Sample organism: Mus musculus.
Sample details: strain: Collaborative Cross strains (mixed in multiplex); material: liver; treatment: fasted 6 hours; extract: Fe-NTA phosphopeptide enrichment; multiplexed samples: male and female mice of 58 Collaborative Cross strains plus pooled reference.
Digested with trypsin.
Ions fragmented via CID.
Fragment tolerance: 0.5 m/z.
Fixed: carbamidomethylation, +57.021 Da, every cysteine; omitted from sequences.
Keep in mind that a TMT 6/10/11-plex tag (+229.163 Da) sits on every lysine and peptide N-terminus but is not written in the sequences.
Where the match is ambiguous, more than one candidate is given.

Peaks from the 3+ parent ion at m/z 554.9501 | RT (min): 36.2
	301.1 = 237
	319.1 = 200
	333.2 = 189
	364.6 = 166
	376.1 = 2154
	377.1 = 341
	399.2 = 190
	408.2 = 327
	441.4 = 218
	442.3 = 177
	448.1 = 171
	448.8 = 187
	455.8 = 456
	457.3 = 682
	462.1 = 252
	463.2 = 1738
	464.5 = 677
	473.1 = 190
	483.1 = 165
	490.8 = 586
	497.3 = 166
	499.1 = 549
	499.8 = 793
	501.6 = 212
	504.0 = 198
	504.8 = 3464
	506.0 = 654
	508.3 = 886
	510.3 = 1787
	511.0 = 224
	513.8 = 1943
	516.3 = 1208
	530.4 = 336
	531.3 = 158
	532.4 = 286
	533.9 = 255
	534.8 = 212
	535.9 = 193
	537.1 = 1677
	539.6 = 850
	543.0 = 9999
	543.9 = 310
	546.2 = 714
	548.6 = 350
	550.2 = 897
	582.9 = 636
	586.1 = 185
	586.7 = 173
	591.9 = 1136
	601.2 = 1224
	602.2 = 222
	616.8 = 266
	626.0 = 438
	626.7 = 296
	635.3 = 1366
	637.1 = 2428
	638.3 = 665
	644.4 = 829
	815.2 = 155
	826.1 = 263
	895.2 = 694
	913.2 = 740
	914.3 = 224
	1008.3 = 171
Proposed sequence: T(ph)VSDNSLSSSK
Est. probability: 50%
Also possible: TVS(ph)DNSLSSSK (45%)
The fragments leave the site open.
From protein: Formin-binding protein 1 (Fnbp1, Q80TY0)
Protein's organism: Mus musculus
Measured neutral mass: 1661.828 Da
Fragment assignments, assuming the first: b7-H2O 2+ 504.8, y4 637.1, y1 376.1, b7 2+ 513.8, y2 463.2, b10-H2O 2+ 635.3, b9 2+ 601.2, b9-H2O 2+ 591.9, y3 550.2, b8-H3PO4 2+ 508.3, b10 2+ 644.4, b6 913.2, b6-H2O 895.2, y4 isotope 638.3, y1 isotope 377.1, b6-H3PO4 2+ 408.2, y10 2+ 626.7, y8 2+ 533.9, b6 isotope 914.3, y4 2+ 319.1, b6-H3PO4 815.2